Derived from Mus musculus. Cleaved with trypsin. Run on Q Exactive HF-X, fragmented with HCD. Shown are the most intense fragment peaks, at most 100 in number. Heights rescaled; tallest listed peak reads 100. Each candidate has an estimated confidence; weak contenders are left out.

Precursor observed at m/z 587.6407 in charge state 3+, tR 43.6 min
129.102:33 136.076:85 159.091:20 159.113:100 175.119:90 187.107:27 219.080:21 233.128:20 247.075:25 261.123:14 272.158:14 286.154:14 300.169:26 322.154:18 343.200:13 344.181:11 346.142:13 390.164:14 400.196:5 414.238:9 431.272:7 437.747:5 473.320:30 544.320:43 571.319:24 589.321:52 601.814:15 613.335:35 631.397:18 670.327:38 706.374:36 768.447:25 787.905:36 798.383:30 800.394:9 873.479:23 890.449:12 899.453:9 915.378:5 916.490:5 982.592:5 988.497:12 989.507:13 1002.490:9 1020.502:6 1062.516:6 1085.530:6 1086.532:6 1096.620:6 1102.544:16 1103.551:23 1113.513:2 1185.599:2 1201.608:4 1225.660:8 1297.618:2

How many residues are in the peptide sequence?
It has 14 residues.

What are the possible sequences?
SVYWENTLHSLKQR
How sure: 99%

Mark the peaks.
y1 175.119 | y3 431.272 | y6 768.447 | y9 1096.620 | y10 1225.660 | y10^2+ 613.335 | y11^2+ 706.374 | y12^2+ 787.905 | b2 187.107 | y2-NH3 286.154 | a2 159.113 | imm(Y) 136.076 | imm(W) 159.091
Further peaks fit a co-eluting peptide: NQREAAQVDMVNDGVEDLRGK, charge 4, m/z 586.79; its peaks: y4 473.320 | b6 670.327 | b7 798.383 | y8 873.479 | y10 1102.544 | y11 1201.608